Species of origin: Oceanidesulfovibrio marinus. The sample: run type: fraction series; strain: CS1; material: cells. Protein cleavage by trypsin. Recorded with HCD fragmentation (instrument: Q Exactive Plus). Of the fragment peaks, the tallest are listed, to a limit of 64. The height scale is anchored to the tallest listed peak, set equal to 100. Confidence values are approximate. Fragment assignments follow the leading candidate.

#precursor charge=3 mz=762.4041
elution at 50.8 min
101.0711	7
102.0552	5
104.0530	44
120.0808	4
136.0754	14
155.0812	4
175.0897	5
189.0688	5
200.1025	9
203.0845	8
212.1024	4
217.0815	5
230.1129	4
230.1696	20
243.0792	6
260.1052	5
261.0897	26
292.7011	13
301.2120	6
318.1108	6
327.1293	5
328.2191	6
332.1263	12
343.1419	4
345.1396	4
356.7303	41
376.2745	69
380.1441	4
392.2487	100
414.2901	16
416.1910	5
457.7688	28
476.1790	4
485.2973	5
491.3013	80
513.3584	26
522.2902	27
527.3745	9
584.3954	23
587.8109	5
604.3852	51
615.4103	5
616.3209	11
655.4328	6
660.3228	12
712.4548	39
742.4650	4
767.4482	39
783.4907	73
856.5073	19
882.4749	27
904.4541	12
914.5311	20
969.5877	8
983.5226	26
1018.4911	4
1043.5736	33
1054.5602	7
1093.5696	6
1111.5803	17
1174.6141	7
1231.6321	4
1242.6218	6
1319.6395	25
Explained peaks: 101.0711 [Imm-Q] | 102.0552 [Imm-E] | 104.0530 [Imm-M] | 136.0754 [Imm-Y] | 175.0897 [internal AM-28] | 189.0688 [internal MG] | 200.1025 [internal AQ] | 203.0845 [internal AM] | 212.1024 [internal GAT-18] | 217.0815 [internal TD] | 230.1129 [internal GAT] | 230.1696 [tag ion] | 243.0792 [internal ME-18] | 260.1052 [internal MGA] | 261.0897 [internal ME] | 318.1108 [internal EMG] | 332.1263 [internal AME] | 345.1396 [internal GATD] | 376.2745 [y1] | 380.1441 [internal TDY] | 414.2901 [b2] | 491.3013 [y2] | 513.3584 [b3] | 584.3954 [b4] | 604.3852 [y3] | 712.4548 [b5] | 767.4482 [y4] | 783.4907 [b6] | 882.4749 [y5] | 914.5311 [b7] | 983.5226 [y6] | 1043.5736 [b8] | 1054.5602 [y7] | 1093.5696 [y8-18] | 1111.5803 [y8] | 1174.6141 [b9] | 1231.6321 [b10] | 1242.6218 [y9]
Sequences that fit:
  [+229.1629]-AIVAQAMEMGATDYIDK[+229.1629]	near certain, 99%
Modifications: a TMT 6/10/11-plex tag on the N-terminus and a TMT 6/10/11-plex tag on K17
Formula: C94[13C]8H167N21[15N]2O31S2
Calculated monoisotopic mass: 2284.1849 Da
Precursor error: +2.4 ppm
Share of listed intensity explained: 67%
Backbone bonds with an ion: 15 of 16
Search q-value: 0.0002
Protein: histidine kinase (DQK91_03960, A0A6P1ZL53)
Residues: 105-121
Observed mass: 2284.190 Da
Stretches of unproven order: A1-I2